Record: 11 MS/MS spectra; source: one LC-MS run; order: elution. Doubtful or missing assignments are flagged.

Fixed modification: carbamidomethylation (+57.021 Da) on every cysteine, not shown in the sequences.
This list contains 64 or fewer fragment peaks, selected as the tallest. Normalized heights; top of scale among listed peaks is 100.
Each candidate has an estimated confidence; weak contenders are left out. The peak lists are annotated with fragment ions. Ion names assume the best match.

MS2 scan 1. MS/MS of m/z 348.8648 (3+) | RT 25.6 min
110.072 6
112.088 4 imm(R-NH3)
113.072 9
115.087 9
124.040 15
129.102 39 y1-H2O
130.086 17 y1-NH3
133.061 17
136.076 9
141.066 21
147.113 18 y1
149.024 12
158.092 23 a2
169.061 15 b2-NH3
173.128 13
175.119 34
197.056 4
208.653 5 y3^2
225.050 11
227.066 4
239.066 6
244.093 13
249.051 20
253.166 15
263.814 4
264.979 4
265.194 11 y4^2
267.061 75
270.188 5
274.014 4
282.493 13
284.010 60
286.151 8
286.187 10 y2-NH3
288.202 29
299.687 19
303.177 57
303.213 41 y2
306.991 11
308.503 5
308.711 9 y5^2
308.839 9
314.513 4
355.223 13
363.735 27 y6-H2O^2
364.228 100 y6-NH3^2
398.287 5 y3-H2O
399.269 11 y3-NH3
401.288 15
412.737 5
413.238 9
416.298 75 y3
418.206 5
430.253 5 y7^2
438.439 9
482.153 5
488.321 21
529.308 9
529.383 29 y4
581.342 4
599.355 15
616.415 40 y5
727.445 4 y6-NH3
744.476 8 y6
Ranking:
- NADQSLIRK 99%
Modifications: none | Explained intensity: 44% | Protein's organism: Homo sapiens | Measured neutral mass: 1043.573 Da

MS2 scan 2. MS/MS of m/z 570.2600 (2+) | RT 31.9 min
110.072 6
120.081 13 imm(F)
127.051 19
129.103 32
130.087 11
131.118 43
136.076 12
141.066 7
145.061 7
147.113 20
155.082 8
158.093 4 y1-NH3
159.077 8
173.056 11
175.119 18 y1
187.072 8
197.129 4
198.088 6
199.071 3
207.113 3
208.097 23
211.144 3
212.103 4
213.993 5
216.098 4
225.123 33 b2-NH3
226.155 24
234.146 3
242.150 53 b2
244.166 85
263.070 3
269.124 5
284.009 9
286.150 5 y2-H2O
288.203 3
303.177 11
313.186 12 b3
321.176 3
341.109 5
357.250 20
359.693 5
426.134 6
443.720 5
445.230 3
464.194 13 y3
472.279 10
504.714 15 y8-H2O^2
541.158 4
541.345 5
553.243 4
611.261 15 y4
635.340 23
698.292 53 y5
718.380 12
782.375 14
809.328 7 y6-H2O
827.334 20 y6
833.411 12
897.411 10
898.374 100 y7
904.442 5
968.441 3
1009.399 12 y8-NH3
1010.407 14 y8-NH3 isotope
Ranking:
- LQAESFCQ(deam)R 99%
Modifications: deamidation on Q8 | Explained intensity: 42% | Protein's organism: Homo sapiens | Measured neutral mass: 1138.505 Da

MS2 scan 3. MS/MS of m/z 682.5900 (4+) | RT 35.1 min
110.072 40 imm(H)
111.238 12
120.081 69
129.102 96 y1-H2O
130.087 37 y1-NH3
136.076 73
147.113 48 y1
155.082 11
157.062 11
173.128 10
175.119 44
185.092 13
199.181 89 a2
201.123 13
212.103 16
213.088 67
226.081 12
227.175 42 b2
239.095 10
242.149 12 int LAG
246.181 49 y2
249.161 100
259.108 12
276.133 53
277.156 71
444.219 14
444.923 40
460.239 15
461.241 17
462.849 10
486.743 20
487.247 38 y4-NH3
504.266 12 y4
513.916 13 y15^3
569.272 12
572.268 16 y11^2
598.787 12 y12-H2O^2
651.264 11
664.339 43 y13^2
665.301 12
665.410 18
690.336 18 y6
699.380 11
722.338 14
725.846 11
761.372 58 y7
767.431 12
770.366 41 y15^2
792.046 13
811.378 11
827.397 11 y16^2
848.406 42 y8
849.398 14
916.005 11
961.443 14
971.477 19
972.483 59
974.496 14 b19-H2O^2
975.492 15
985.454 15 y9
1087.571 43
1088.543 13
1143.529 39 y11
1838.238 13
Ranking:
- LLQARVMSSSNPDLAGTHSAADEEVK picked at isotope +1 80%
- LLQ(deam)ARVMSSSNPDLAGTHSAADEEVK 5%
Protein's organism: Homo sapiens | Measured neutral mass: 2726.331 Da (M+1 peak)

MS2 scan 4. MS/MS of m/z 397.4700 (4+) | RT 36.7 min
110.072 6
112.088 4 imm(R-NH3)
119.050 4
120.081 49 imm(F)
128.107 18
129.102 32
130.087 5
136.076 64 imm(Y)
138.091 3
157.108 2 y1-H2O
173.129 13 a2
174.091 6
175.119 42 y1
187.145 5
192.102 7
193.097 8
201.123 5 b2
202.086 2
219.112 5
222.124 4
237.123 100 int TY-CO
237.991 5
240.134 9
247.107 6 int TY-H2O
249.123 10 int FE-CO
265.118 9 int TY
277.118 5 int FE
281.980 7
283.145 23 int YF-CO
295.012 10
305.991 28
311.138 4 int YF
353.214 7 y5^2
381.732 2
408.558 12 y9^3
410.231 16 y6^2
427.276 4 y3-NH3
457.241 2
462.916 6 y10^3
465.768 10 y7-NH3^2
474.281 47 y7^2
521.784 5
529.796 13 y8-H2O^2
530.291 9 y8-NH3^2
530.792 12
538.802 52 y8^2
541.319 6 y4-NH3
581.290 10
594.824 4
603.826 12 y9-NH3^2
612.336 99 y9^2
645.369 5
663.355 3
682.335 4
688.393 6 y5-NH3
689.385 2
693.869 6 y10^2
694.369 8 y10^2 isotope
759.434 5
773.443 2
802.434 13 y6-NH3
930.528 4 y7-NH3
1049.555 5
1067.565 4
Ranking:
- VTYFEKNFNLRR 90%
Modifications: none | Explained intensity: 74% | Protein's organism: Homo sapiens | Measured neutral mass: 1585.851 Da

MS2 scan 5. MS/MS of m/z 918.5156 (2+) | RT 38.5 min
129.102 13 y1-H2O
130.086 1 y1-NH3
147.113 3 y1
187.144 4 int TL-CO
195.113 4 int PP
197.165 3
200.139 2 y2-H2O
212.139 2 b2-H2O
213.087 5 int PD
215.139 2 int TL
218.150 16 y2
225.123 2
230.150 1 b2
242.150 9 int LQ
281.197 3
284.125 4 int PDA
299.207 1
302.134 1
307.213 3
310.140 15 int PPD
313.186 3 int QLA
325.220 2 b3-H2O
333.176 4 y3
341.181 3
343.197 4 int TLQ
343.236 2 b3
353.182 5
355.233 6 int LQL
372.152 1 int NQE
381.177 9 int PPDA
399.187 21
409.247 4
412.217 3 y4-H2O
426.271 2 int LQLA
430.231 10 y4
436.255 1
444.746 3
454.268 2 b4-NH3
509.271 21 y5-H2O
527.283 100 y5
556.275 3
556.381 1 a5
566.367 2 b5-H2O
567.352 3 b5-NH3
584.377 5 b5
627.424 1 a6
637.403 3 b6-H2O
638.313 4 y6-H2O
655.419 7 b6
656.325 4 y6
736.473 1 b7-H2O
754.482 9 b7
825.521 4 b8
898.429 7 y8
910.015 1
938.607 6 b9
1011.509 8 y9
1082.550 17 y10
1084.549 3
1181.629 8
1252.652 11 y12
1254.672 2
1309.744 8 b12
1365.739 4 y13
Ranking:
- KTLQLAVAINQEPPDAK 99%
Modifications: none | Explained intensity: 84% | Protein's organism: Homo sapiens | Measured neutral mass: 1835.017 Da

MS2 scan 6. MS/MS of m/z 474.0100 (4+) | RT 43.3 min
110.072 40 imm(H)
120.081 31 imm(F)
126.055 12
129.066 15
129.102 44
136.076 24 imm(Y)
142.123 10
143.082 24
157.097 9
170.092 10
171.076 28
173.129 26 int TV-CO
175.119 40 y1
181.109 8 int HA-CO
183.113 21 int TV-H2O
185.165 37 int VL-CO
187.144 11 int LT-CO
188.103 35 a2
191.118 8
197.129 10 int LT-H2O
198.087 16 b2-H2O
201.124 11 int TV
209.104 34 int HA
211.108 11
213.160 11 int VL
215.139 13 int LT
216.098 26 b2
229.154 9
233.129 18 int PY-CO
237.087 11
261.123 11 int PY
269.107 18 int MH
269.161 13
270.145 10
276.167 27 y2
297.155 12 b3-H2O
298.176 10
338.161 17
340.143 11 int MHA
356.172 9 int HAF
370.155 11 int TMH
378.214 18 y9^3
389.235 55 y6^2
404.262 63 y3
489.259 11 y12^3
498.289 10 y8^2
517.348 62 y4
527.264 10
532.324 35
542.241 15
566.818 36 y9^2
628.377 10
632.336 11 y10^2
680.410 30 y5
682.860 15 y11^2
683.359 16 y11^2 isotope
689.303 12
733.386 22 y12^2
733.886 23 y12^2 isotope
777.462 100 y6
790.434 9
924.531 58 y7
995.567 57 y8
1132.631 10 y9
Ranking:
- NTVLTTMHAFPYIKTR 90%
Modifications: none | Explained intensity: 77% | Protein's organism: Homo sapiens | Measured neutral mass: 1892.011 Da

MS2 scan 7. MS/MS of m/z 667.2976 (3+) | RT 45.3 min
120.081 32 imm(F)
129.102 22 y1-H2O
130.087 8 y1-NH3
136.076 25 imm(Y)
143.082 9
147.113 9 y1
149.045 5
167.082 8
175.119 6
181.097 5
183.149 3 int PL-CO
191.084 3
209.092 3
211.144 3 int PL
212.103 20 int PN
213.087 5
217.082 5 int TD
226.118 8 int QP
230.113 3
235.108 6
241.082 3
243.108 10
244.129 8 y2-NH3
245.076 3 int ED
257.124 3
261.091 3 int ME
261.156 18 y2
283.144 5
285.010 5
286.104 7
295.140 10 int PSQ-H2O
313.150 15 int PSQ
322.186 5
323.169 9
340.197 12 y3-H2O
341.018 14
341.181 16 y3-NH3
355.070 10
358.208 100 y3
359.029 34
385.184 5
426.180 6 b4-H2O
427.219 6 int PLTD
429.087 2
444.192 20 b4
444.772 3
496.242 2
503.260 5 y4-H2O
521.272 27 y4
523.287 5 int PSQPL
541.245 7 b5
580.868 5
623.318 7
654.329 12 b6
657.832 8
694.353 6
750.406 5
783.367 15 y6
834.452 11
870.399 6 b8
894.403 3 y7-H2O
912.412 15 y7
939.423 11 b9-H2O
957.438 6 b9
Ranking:
- MPSQPLTDSMEDFYPNK 99%
Modifications: none | Explained intensity: 69% | Protein's organism: Homo sapiens | Measured neutral mass: 1998.871 Da

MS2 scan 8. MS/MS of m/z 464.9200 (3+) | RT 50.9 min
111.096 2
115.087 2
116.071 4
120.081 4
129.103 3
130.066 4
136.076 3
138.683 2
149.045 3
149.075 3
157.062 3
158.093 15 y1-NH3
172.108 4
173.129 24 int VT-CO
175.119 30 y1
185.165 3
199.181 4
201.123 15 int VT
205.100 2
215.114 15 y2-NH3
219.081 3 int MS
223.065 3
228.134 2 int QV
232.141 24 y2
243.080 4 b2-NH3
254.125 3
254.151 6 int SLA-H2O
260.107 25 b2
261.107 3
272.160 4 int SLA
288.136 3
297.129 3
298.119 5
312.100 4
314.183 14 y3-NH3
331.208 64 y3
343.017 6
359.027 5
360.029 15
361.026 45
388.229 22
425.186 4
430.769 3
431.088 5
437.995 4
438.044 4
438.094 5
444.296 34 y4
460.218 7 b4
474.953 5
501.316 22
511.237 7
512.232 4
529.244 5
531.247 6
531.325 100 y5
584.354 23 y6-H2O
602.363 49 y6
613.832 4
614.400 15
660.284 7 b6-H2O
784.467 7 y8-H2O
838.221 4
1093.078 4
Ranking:
- MQVTMSLASLVGR 90%
Modifications: none | Explained intensity: 64% | Protein's organism: Homo sapiens | Measured neutral mass: 1391.738 Da

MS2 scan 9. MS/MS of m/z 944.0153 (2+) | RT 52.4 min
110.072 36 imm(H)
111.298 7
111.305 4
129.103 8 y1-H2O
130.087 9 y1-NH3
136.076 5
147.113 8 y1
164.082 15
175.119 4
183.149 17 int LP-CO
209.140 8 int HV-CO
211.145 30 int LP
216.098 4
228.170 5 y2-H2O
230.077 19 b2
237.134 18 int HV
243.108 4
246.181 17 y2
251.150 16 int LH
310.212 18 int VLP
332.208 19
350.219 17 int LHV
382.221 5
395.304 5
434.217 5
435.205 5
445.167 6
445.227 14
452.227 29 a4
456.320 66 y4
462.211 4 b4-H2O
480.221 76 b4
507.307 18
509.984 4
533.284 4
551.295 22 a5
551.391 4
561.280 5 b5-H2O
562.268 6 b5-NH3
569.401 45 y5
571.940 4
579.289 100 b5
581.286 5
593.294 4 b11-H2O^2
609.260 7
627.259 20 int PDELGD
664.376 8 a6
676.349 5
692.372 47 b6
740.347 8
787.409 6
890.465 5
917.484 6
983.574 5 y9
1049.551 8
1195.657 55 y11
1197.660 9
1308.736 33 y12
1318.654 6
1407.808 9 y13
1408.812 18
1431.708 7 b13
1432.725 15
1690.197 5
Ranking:
- NN(deam)LHVLPDELGDLPLVK 50%
- N(deam)NLHVLPDELGDLPLVK 45%
Same sequence; the site is what is uncertain.
Protein's organism: Homo sapiens | Measured neutral mass: 1886.016 Da

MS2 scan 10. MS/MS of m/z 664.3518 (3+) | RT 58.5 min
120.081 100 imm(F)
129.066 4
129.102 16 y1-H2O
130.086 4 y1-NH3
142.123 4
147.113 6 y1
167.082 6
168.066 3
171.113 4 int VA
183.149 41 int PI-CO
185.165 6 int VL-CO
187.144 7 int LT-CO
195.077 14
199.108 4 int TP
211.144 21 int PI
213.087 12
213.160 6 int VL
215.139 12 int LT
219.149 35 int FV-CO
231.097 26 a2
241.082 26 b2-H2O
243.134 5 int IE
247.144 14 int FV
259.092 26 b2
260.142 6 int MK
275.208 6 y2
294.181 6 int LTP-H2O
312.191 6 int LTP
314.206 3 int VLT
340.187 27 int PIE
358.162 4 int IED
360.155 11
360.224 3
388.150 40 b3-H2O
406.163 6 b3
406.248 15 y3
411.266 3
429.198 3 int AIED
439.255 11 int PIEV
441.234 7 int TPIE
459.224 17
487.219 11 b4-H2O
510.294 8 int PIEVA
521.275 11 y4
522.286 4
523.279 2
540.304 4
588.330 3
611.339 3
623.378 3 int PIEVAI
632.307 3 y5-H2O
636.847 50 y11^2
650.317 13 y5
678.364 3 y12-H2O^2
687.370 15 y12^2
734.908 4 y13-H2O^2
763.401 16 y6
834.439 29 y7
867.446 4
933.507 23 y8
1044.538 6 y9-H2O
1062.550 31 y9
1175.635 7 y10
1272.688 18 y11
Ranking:
- EEFVLTPIEVAIEDMKK 99%
Modifications: none | Explained intensity: 88% | Protein's organism: Homo sapiens | Measured neutral mass: 1990.034 Da

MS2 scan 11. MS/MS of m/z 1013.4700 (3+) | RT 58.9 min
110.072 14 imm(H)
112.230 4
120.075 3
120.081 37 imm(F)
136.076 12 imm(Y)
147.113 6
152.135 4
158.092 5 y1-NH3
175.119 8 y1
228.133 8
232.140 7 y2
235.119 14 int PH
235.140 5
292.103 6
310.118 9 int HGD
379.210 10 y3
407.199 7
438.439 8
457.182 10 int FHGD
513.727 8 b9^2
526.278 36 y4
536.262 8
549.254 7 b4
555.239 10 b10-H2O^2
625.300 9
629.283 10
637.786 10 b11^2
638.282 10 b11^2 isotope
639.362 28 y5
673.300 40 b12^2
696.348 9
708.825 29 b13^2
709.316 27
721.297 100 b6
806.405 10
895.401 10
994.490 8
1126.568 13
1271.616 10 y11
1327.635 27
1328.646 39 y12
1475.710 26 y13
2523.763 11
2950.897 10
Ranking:
- YTFHGDPHATFAAFFGGSN(deam)PFEIFFGR 95%
Modifications: deamidation on N19 | Explained intensity: 70% | Protein's organism: Homo sapiens | Measured neutral mass: 3037.388 Da

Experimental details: Sample species: Homo sapiens. Proteins were subjected to digestion with trypsin. Ions fragmented via HCD.